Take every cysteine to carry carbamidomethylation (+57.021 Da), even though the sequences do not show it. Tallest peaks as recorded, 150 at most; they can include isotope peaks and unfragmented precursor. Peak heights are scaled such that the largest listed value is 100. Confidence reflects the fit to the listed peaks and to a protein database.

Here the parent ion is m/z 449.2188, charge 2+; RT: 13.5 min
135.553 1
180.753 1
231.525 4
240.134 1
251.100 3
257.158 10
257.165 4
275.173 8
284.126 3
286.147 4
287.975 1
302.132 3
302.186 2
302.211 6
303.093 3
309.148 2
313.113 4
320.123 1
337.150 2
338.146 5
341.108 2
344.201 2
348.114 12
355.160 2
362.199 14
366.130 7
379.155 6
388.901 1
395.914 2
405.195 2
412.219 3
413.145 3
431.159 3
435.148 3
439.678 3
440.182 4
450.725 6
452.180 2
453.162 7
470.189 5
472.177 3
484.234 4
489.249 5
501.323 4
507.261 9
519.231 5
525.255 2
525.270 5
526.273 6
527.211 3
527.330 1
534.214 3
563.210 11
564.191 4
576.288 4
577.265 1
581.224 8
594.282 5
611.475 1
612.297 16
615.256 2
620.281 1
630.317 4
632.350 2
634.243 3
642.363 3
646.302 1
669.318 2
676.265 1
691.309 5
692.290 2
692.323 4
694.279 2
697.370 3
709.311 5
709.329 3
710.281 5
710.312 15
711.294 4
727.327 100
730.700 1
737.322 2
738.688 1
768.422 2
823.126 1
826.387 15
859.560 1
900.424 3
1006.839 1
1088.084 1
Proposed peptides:
1. AVDSYSQK: 99%
Modified residues: none
Protein's organism: Schizosaccharomyces pombe
Peak labels:
275.17	y2+
362.20	y3+
525.27	y4+
612.30	y5+
727.33	y6+
826.39	y7+
507.26	y4-H2O+
594.28	y5-H2O+
709.31	y6-H2O+
710.31	y6-NH3+
405.20	y7-NH3++
355.16	b4-H2O+
251.10	SY internal
284.13	VDS-H2O internal
302.13	VDS internal
366.13	DSY internal
453.16	DSYS internal

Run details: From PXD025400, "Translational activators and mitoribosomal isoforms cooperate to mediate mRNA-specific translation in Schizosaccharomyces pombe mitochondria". Organism: Schizosaccharomyces pombe 927. Anti-cMyc immunoprecipitation from mitochondria (Mg2+), short SDS-PAGE migration, Coomassie staining, in-gel trypsin digestion; nanoElute C18 Aurora column 100 min gradient, timsTOF Pro PASEF DDA, m/z 100-1700. Sample conditions: material: mitochondria; extract: anti-cMyc immunoprecipitate. Proteolytic enzyme: trypsin. The data come from timsTOF Pro.